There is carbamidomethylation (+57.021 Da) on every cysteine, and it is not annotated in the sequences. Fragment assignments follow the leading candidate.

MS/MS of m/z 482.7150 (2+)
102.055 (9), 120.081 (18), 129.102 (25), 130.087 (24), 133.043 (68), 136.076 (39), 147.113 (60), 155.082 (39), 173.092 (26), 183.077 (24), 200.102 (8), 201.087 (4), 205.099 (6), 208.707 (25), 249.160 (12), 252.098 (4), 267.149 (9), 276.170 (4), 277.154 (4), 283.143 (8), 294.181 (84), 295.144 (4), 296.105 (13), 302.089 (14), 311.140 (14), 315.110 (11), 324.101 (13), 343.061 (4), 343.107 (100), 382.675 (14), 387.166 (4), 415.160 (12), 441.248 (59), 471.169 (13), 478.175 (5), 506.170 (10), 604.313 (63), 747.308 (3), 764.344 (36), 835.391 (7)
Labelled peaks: 102.055 = a1+, 120.081 = immonium F, 129.102 = y1-H2O+, 130.087 = y1-NH3+, 133.043 = immonium C(cam), 136.076 = immonium Y, 147.113 = y1+, 173.092 = a2+, 183.077 = b2-H2O+, 201.087 = b2+, 267.149 = int. FF-CO, 276.170 = y2-H2O+, 277.154 = y2-NH3+, 283.143 = int. YF-CO, 294.181 = y2+, 295.144 = int. FF, 296.105 = int. CY-CO, 311.140 = int. YF, 324.101 = int. CY, 343.107 = b3-H2O+, 382.675 = y5++, 441.248 = y3+, 471.169 = int. CYF, 506.170 = b4-H2O+, 604.313 = y4+, 764.344 = y5+
Sequences that fit:
1. EACYFFK	99%
Modifications: only the fixed ones
Bonds covered: 5 of 6
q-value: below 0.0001
From protein: Methionine--tRNA ligase (metG, A0A3Q8C8S7)

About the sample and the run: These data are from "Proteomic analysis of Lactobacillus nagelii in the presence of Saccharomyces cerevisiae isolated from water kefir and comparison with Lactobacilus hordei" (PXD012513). Experimental condition: organism: Liquorilactobacillus hordei; strain: TMW 1.1822; material: whole culture cells; treatment: none (single culture); time: 10 hour; medium: water kefir medium. Proteolysis was carried out with trypsin. For these measurements the instrument was Q Exactive HF and fragmentation was done by HCD.